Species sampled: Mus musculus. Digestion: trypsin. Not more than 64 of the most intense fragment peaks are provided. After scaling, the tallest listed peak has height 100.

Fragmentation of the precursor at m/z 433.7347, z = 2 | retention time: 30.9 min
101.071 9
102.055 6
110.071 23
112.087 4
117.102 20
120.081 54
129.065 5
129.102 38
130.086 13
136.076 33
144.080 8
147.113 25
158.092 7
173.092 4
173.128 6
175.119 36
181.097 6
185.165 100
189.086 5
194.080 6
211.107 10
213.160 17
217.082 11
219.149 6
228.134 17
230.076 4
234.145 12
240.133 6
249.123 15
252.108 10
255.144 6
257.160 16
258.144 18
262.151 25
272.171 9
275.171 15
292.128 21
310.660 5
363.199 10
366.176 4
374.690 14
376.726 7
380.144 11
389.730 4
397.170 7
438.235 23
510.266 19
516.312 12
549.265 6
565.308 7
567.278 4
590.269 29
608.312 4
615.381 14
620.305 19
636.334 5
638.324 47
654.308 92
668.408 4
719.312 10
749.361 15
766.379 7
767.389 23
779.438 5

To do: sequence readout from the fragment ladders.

In neutral form, the 2+ precursor at m/z 433.7347 has a mass of 865.455 Da.

Start at 19.018 (water plus a proton) and follow the y series from the C-terminus:
y1 147.113: +128.095 = K
y2 275.171: +128.058 = Q
y3 438.235: +163.064 = Y
y4 567.278: +129.043 = E
y5 654.308: +87.030 = S
y6 767.389: +113.081 = L/I
Subtract the last y ion from the whole peptide (MH+): 99.07 = V

VISEYQK matches; calculated mass 865.455 Da. Note that the steps do not separate L from I.

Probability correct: 0.99
Identified fragments: a2 at 185.165, y5 at 654.308, y1-H2O at 129.102, Imm-Y at 136.076, y1 at 147.113, y6 at 767.389, y3 at 438.235, y2-NH3 at 258.144, b2 at 213.160, y2-H2O at 257.160, y2 at 275.171, y1-NH3 at 130.086, internal SEY at 380.144, Imm-Q at 101.071, y4-H2O at 549.265, Imm-E at 102.055, y4 at 567.278